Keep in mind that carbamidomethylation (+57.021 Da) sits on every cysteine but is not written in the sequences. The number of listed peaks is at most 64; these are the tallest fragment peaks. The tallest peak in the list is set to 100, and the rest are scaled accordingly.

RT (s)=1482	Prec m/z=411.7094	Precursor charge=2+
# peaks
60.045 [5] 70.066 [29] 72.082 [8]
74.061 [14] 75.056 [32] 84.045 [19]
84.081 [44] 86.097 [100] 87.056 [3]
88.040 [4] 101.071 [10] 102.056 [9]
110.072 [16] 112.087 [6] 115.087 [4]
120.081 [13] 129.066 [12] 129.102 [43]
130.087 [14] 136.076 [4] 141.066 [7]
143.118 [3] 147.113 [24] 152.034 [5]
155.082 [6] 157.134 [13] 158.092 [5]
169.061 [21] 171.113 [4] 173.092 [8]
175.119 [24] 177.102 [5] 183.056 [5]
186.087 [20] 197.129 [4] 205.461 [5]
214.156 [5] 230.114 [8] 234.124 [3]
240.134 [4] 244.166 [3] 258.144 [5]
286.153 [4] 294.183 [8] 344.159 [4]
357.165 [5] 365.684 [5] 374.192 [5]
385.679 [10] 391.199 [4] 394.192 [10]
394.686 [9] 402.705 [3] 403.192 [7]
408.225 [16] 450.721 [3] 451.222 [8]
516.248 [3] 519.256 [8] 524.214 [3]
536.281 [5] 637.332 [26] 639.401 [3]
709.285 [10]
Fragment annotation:
y1 +K: 147.11
y2 +F: 294.18
y3 +N: 408.23
y4 +Q: 536.28
y5 +T: 637.33
b2 +GQ: 186.09
y1-H2O: 129.10
y1-NH3: 130.09
y3-NH3: 391.20
y4-NH3: 519.26
y6-H2O++: 374.19
b2-NH3: 169.06
a2: 158.09
parent-H2O++: 402.71
parent-NH3++: 403.19
TQN internal: 344.16
Imm-T: 74.06
Imm-Q-NH3: 84.05
Imm-K-NH3: 84.08
Imm-N: 87.06
Imm-Q: 101.07
Imm-F: 120.08
Putative peptide: GQTQNFK, probability 0.98
Modified residues: none; Chemical formula: C35H55N11O12; Calculated monoisotopic mass: 821.4032 Da; Precursor mass error: +1.3 ppm; Intensity explained: 43%; Backbone bonds with an ion: 5 of 6; Source protein: Cystine/glutamate transporter (SLC7A11, Q9UPY5); Organism: Homo sapiens; Neutral mass: 821.404 Da

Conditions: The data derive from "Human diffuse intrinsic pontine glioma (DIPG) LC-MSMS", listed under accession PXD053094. The sample under study is from Homo sapiens. Sample conditions: material: anti-Flag immunoprecipitate from whole-cell lysate; extract: Flag affinity pull-down, SDS-PAGE gel bands. The sample was digested using trypsin. Which instrument and fragmentation? Q Exactive HF and HCD.